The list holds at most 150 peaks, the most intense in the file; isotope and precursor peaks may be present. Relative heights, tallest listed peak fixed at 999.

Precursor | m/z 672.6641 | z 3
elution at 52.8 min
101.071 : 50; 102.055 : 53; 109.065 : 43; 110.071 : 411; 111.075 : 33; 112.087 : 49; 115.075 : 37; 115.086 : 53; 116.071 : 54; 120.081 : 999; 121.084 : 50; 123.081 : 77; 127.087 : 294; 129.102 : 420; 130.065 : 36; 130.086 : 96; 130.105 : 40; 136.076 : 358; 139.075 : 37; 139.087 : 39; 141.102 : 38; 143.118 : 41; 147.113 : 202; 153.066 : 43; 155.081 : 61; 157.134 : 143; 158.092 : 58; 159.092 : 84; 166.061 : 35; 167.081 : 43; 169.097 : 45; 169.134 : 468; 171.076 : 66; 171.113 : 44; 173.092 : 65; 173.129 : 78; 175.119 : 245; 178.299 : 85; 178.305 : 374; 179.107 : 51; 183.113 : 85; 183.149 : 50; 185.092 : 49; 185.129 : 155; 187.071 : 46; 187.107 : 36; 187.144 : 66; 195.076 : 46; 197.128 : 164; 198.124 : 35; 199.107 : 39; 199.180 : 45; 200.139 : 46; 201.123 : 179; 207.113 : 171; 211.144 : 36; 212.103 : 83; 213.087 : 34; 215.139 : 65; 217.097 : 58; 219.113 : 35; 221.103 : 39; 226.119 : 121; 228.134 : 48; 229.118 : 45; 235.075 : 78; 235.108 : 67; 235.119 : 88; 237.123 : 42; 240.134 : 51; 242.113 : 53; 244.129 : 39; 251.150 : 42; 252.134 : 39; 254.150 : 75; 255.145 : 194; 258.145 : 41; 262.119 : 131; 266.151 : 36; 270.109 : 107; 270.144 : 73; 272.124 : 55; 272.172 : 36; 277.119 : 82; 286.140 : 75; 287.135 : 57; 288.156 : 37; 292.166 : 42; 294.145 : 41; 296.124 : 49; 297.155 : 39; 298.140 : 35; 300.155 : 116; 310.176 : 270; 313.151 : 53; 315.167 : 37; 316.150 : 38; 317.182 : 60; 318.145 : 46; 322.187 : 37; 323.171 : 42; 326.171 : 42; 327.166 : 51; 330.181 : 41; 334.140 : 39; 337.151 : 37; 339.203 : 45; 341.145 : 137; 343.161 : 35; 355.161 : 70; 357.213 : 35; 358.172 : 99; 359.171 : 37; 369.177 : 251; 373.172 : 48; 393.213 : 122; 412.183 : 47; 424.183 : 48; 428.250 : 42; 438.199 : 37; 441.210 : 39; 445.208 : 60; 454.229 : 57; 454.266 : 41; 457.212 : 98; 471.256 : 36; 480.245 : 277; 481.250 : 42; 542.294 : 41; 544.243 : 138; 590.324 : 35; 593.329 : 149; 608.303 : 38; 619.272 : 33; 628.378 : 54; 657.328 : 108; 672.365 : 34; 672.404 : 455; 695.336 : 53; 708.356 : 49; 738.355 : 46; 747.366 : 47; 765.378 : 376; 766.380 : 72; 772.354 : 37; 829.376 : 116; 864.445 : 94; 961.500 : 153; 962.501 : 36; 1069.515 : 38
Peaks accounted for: nothing assigned
Leading candidate: no peptide assigned

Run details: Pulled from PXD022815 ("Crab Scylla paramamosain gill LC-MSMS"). The sample material stems from Scylla paramamosain. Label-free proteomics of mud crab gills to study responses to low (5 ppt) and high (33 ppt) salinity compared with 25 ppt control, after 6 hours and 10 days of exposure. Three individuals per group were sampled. Protease used: trypsin. Mass spectrometer Orbitrap Fusion Lumos, fragmentation HCD.